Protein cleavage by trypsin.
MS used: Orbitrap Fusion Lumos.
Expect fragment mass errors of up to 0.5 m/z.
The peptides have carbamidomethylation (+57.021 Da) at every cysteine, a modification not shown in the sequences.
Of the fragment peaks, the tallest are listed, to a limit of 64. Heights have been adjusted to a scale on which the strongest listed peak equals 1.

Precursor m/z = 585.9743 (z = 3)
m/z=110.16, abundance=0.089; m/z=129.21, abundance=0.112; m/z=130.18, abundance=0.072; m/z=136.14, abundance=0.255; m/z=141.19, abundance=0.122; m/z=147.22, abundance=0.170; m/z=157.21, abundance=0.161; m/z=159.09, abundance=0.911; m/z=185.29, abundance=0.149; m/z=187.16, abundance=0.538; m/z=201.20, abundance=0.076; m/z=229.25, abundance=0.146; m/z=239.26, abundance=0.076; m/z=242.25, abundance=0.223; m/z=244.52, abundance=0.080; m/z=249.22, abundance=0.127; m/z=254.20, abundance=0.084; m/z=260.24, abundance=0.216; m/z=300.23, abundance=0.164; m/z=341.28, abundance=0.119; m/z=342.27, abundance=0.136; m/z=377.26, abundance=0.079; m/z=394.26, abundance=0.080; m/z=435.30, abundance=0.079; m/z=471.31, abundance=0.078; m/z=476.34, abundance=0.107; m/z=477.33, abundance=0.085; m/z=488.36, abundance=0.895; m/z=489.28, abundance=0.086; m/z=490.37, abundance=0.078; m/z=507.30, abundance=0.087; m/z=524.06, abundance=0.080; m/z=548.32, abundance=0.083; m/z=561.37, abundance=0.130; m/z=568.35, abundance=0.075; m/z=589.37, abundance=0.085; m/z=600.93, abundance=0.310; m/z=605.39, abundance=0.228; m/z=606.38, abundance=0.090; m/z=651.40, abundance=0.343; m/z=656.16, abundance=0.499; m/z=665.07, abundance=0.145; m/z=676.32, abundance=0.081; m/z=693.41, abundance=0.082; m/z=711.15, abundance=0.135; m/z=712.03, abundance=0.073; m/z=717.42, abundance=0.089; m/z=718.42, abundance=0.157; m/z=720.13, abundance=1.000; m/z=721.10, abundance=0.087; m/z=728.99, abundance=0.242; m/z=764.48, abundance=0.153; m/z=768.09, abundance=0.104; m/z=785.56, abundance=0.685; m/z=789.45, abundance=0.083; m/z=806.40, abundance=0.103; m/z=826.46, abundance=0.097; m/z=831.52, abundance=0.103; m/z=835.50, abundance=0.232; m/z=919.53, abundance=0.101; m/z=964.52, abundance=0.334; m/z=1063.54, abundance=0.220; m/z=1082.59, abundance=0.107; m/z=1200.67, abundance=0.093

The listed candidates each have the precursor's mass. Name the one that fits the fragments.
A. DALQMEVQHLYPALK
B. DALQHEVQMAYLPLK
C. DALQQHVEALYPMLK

DALQQHVEALYPMLK, listed as C. Matching the b and y ions to the spectrum gives 8 for A, 9 for B and 18 for C.

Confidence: almost certain, 99%
Matched peaks:
110.16  immonium H
129.21  y1-H2O
136.14  immonium Y
147.22  y1
159.09  a2
187.16  b2
242.25  y2-H2O
260.24  y2
300.23  b3
471.31  y4-NH3
488.36  y4
489.28  y4 13C
600.93  y10²⁺
651.40  y5
665.07  y11²⁺
676.32  b6-NH3
693.41  b6
720.13  y12-H2O²⁺
728.99  y12²⁺
764.48  y6
785.56  y13²⁺
835.50  y7
964.52  y8
1063.54  y9
1200.67  y10